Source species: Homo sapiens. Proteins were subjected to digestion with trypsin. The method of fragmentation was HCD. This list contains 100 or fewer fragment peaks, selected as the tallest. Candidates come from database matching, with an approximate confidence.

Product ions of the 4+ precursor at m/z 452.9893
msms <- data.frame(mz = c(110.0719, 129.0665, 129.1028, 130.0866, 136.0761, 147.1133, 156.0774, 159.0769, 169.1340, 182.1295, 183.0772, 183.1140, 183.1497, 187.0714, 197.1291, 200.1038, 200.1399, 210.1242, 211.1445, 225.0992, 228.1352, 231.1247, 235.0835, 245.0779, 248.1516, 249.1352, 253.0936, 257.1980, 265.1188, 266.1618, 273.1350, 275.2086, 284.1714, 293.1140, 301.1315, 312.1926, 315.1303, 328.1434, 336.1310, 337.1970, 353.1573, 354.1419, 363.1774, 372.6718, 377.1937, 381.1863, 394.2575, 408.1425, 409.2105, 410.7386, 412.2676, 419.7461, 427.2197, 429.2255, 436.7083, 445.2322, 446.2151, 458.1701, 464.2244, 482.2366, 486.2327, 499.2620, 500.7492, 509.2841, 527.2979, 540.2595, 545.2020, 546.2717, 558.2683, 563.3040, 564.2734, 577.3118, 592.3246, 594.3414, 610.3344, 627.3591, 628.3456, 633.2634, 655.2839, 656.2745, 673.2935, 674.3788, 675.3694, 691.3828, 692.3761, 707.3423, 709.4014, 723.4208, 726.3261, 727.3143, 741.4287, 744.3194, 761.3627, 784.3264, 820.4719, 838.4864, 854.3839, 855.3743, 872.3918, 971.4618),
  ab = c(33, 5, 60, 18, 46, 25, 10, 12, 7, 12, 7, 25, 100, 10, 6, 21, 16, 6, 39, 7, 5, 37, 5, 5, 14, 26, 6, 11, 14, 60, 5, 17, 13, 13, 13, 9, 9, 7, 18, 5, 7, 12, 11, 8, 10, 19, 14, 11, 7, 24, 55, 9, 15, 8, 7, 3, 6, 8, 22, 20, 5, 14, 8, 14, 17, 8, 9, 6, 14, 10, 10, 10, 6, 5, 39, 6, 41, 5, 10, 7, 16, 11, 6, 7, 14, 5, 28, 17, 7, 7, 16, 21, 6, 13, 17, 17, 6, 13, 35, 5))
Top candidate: KHYEDAQVPLTN(deam)HKK
ID confidence: very high, 99%
Modified residues: deamidation on N12
Calculated monoisotopic mass: 1807.9217 Da
Mass error: +3.5 ppm
Intensity explained: 75%
Bonds covered: 13 of 14
Protein match: Ubiquitin carboxyl-terminal hydrolase 3 (USP3, Q9Y6I4)
Position in protein: 59-73
Organism: Homo sapiens
Precursor neutral mass: 1807.928 Da
Order not shown by the fragments: K1-H2
Labelled peaks:
147.1133,y1+
275.2086,y2+
412.2676,y3+
527.2979,y4+
628.3456,y5+
741.4287,y6+
838.4864,y7+
419.7461,y7++
266.1618,b2+
429.2255,b3+
558.2683,b4+
673.2935,b5+
225.0992,b5+++
372.6718,b6++
872.3918,b7+
971.4618,b8+
486.2327,b8++
129.1028,y1-H2O+
130.0866,y1-NH3+
257.1980,y2-H2O+
394.2575,y3-H2O+
509.2841,y4-H2O+
610.3344,y5-H2O+
723.4208,y6-H2O+
820.4719,y7-H2O+
410.7386,y7-H2O++
248.1516,b2-H2O+
249.1352,b2-NH3+
540.2595,b4-H2O+
655.2839,b5-H2O+
656.2745,b5-NH3+
328.1434,b5-H2O++
726.3261,b6-H2O+
727.3143,b6-NH3+
854.3839,b7-H2O+
855.3743,b7-NH3+
159.0769,int(DA-CO)
169.1340,int(VP-CO)
183.1497,int(PL-CO)
187.0714,int(DA)
197.1291,int(VP)
200.1038,int(AQ)
200.1399,int(QV-CO)
211.1445,int(PL)
228.1352,int(QV)
245.0779,int(ED)
253.0936,int(N(deam)H)
265.1188,int(YE-CO)
273.1350,int(HY-CO)
293.1140,int(YE)
301.1315,int(HY)
312.1926,int(PLT)
315.1303,int(DAQ)
336.1310,int(TN(deam)H-H2O)
354.1419,int(TN(deam)H)
381.1863,int(N(deam)HK)
408.1425,int(YED)
427.2197,int(PLTN(deam))
482.2366,int(TN(deam)HK)
545.2020,int(HYED)
692.3761,int(PLTN(deam)HK)
110.0719,imm(H)
136.0761,imm(Y)